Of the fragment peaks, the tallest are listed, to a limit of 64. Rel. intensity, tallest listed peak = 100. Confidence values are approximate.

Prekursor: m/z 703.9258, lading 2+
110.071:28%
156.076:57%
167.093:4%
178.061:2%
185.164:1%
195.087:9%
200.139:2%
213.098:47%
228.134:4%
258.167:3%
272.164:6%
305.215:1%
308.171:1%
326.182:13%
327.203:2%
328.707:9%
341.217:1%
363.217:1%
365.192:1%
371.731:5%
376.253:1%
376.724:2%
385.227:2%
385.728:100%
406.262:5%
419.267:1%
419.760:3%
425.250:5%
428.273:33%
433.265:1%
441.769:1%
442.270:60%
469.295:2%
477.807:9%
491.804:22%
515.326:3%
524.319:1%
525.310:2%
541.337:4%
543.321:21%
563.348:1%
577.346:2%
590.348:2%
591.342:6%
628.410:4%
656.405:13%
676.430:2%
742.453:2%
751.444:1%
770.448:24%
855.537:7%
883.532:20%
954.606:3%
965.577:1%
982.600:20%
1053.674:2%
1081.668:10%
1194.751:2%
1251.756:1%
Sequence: (+304.21)-THINIVVIGH
Confidence: 99%
Mods: a TMTpro tag on the N-terminus; Formula: C58[13C]7H108N16[15N]2O16; Theoretical neutral mass: 1405.8366 Da; Explained intensity: 67%; Neutral mass: 1405.837 Da
Peaks accounted for: [(156.076, "y1"), (213.098, "y2"), (326.182, "y3"), (425.250, "y4"), (524.319, "y5"), (751.444, "y7"), (406.262, "b1"), (543.321, "b2"), (656.405, "b3"), (770.448, "b4"), (883.532, "b5"), (442.270, "b5^2"), (982.600, "b6"), (491.804, "b6^2"), (1081.668, "b7"), (541.337, "b7^2"), (1194.751, "b8"), (195.087, "y2-18"), (308.171, "y3-18"), (525.310, "b2-18"), (433.265, "b5-18^2"), (965.577, "b6-17"), (515.326, "a2"), (628.410, "a3"), (742.453, "a4"), (855.537, "a5"), (954.606, "a6"), (1053.674, "a7"), (200.139, "int. IN-28"), (228.134, "int. IN"), (327.203, "int. NIV"), (341.217, "int. INI"), (365.192, "int. HIN"), (110.071, "imm. H"), (305.215, "cleaved tag")]

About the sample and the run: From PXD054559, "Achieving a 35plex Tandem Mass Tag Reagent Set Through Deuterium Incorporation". Species sampled: Homo sapiens. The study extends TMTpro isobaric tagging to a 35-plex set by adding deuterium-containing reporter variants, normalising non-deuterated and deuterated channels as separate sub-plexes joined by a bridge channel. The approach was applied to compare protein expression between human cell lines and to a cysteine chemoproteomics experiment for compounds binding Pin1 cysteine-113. The sample: material: cells. The peptides result from digestion with trypsin. Peptides were fragmented with HCD.